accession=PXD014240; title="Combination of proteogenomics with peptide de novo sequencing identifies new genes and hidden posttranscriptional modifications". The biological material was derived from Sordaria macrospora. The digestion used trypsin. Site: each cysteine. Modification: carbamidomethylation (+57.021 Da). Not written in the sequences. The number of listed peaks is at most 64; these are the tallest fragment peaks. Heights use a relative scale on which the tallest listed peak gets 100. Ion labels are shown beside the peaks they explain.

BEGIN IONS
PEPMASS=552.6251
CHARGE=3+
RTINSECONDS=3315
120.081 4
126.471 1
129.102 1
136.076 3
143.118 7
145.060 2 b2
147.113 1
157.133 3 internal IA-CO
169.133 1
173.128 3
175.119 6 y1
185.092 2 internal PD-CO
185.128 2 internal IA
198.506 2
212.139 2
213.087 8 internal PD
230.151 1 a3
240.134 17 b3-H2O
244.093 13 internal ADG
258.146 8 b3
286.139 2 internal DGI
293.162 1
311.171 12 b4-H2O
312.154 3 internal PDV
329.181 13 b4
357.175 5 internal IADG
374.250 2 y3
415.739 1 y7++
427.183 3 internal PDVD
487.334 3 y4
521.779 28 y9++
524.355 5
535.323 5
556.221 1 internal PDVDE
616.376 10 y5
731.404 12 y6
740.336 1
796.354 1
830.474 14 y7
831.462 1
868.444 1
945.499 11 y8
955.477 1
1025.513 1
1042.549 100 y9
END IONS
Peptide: GSIADGIPDVDELAKR - 99%
Formula: C70H118N20O26
Calculated monoisotopic mass: 1654.8526 Da
Precursor error: +0.5 ppm
Explained intensity: 86%
Bond coverage: 11 of 15
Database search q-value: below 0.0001
Protein match: DUF292-domain-containing protein (SMACR_01828, A0A8S9A2Z4)
Position in protein: 278-293
Organism: Sordaria macrospora